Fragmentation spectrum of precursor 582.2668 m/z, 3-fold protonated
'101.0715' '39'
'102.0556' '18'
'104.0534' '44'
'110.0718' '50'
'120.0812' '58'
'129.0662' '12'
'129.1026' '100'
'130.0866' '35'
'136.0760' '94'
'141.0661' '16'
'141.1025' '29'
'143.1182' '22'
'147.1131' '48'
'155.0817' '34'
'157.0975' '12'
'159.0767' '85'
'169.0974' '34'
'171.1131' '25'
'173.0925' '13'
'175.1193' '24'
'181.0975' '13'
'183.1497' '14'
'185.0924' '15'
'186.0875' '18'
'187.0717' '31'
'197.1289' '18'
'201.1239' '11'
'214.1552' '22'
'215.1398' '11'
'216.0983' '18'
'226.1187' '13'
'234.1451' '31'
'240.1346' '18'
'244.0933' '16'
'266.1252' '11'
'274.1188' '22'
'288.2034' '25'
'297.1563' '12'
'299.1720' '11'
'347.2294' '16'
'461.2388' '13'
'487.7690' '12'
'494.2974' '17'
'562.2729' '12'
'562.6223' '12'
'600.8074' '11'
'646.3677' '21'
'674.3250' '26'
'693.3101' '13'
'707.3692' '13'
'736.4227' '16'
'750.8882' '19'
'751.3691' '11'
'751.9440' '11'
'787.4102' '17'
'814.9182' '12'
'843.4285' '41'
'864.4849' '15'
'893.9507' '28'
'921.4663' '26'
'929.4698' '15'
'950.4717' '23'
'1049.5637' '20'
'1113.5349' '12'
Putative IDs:
#1 DATTNEYYLHQFDK (good)
Modifications: none; Molecular formula: C78H109N19O27; Theoretical neutral mass: 1743.7740 Da; Bond coverage: 6 of 13; From protein: Neutral and basic amino acid transport protein rBAT-like (LOC116304662, A0A6P8ITS1); Position in protein: 213-226; Neutral mass: 1743.779 Da; Order not shown by the fragments: D1-A2, T3-E6, H10-D13
What each peak is:
Imm-Q: 101.0715
Imm-E: 102.0556
Imm-H: 110.0718
Imm-F: 120.0812
y1-H2O: 129.1026
y1-NH3: 130.0866
Imm-Y: 136.0760
y1: 147.1131
a2: 159.0767
b2: 187.0717
y5: 674.3250
y6: 787.4102
y7: 950.4717
y8: 1113.5349

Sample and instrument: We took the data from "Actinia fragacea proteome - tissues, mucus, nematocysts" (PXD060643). The sample derives from Actinia fragacea. Sample conditions: extract: SDT buffer protein extract, trypsin digest. The enzyme used for digestion was trypsin. The mass spectrometer used was Q Exactive HF, with HCD as the fragmentation method.